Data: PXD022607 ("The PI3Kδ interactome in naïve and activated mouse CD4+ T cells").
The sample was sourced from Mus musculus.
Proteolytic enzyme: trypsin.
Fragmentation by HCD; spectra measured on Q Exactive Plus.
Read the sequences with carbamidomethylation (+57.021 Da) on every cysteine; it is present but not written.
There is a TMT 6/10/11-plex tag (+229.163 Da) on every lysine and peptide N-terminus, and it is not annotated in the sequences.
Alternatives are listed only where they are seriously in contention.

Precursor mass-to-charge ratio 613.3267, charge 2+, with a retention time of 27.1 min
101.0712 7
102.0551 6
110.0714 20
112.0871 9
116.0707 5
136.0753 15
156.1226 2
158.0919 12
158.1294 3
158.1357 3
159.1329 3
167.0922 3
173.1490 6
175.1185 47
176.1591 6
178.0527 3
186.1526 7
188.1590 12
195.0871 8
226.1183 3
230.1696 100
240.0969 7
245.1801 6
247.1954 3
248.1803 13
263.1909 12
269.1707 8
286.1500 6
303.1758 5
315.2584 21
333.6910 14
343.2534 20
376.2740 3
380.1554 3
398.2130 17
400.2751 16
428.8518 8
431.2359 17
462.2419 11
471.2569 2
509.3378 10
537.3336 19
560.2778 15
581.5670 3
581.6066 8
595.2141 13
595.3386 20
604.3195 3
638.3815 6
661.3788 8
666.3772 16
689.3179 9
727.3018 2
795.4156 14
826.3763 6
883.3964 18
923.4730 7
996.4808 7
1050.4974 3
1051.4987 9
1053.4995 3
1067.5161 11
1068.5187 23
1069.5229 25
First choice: LGHEEQQR, 0.99
Mods: only the fixed ones | Elemental formula: C48[13C]4H85N16[15N]O17 | Explained intensity: 63% | Backbone bonds with an ion: 7 of 7 | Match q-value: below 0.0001 | From protein: Reticulocalbin-2 (Rcn2, Q8BP92) | Location: 60-67 | Organism: Mus musculus | Neutral mass: 1224.639 Da
Fragment annotation:
101.0712 7 Imm-Q
102.0551 6 Imm-E
110.0714 20 Imm-H
112.0871 9 Imm-R-NH3
116.0707 5 ?
136.0753 15 ?
156.1226 2 ?
158.0919 12 y1-NH3
158.1294 3 ?
158.1357 3 ?
159.1329 3 ?
167.0922 3 internal-GH-CO
173.1490 6 ?
175.1185 47 y1
176.1591 6 ?
178.0527 3 ?
186.1526 7 ?
188.1590 12 ?
195.0871 8 internal-GH
226.1183 3 ?
230.1696 100 whole tag
240.0969 7 ?
245.1801 6 ?
247.1954 3 ?
248.1803 13 ?
263.1909 12 ?
269.1707 8 ?
286.1500 6 y2-NH3
303.1758 5 y2
315.2584 21 a1
333.6910 14 b4 2+
343.2534 20 b1
376.2740 3 ?
380.1554 3 ?
398.2130 17 b5 2+
400.2751 16 b2
428.8518 8 ?
431.2359 17 y3
462.2419 11 b6 2+
471.2569 2 ?
509.3378 10 a3
537.3336 19 b3
560.2778 15 y4
581.5670 3 ?
581.6066 8 ?
595.2141 13 ?
595.3386 20 ?
604.3195 3 p-H2O 2+
638.3815 6 a4
661.3788 8 ?
666.3772 16 b4
689.3179 9 y5
727.3018 2 ?
795.4156 14 b5
826.3763 6 y6
883.3964 18 y7
923.4730 7 b6
996.4808 7 ?
1050.4974 3 ?
1051.4987 9 ?
1053.4995 3 ?
1067.5161 11 ?
1068.5187 23 ?
1069.5229 25 ?